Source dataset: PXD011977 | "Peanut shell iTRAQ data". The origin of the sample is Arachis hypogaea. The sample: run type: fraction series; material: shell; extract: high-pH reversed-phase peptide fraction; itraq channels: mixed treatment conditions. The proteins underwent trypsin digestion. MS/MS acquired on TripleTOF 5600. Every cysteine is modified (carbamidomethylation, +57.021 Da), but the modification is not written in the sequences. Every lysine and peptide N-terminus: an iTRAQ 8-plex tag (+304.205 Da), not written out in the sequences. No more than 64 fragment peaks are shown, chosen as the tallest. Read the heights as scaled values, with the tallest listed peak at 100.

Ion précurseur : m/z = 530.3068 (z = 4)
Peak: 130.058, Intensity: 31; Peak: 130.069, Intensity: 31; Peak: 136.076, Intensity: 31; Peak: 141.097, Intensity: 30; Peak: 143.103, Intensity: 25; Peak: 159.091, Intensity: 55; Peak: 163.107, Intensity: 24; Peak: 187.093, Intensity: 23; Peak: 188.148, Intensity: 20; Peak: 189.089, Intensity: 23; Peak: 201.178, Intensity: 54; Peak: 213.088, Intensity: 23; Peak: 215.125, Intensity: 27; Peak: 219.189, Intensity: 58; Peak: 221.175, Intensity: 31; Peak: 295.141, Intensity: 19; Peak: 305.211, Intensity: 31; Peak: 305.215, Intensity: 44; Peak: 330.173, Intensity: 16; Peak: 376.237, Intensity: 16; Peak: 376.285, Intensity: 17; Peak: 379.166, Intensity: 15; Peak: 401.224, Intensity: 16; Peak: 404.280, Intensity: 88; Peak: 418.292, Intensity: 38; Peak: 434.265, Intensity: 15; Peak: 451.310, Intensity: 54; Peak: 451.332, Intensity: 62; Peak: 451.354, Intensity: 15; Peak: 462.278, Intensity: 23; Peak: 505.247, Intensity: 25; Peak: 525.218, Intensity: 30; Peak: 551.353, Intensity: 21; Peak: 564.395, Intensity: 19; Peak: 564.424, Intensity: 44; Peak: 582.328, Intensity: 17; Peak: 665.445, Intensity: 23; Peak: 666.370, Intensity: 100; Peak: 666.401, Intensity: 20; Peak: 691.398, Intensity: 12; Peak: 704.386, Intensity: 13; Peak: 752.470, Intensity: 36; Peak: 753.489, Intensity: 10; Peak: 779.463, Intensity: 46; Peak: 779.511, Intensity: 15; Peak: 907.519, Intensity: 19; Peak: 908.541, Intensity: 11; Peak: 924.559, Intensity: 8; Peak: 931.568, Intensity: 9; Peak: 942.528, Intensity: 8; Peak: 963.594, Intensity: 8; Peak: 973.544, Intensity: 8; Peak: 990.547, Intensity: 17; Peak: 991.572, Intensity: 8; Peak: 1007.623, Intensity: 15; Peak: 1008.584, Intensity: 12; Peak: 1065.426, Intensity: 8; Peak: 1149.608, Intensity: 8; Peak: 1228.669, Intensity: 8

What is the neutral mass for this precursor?
Using (m/z − 1.00728) × 4, the mass is 2117.198 Da.

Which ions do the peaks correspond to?
451.310: y1+, 564.395: y2+, 665.445: y3+, 752.470: y4+, 404.280: b1+, 551.353: b2+, 666.370: b3+, 779.463: b4+, 907.519: b5+, 1008.584: b6+, 990.547: b6-H2O+, 376.285: a1+, 159.091: immonium W, 305.211: intact tag

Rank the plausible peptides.
  VFDLQTATWSTLK	99%

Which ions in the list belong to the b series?
b1, b2, b3, b4, b5 and b6.